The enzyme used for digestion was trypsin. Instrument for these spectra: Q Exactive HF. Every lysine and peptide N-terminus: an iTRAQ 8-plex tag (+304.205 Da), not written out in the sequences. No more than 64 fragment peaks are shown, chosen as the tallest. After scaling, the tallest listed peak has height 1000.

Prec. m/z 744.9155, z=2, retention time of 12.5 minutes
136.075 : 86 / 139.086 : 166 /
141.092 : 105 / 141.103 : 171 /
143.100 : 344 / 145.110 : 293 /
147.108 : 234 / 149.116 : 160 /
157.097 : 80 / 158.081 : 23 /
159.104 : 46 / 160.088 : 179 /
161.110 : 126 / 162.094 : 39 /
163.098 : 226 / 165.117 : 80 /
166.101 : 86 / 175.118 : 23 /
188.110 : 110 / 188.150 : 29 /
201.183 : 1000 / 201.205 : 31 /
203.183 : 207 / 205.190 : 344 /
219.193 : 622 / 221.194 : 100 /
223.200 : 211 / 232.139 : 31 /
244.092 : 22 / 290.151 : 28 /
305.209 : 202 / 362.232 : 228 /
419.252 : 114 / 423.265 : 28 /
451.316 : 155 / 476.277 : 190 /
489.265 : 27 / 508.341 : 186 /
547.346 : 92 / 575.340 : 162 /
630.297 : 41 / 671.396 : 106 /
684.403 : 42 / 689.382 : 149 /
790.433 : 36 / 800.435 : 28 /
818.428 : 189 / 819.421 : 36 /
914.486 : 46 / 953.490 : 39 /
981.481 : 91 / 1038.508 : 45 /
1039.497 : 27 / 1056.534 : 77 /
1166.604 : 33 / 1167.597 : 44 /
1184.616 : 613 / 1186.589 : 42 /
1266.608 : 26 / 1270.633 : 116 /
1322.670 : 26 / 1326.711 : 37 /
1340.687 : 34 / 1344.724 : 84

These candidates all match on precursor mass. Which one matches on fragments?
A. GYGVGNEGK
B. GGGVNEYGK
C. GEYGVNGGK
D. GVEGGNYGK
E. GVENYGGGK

Candidate B. Totals of matched b and y ions: 5 for A, 13 for B, 5 for C, 7 for D and 5 for E.

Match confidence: almost certain
Identified fragments: {"451.316": "y_1", "508.341": "y_2", "671.396": "y_3", "800.435": "y_4", "914.486": "y_5", "362.232": "b_1", "419.252": "b_2", "476.277": "b_3", "575.340": "b_4", "689.382": "b_5", "818.428": "b_6", "981.481": "b_7", "1038.508": "b_8", "547.346": "a_4", "790.433": "a_6", "953.490": "a_7", "136.075": "imm Y", "305.209": "whole tag"}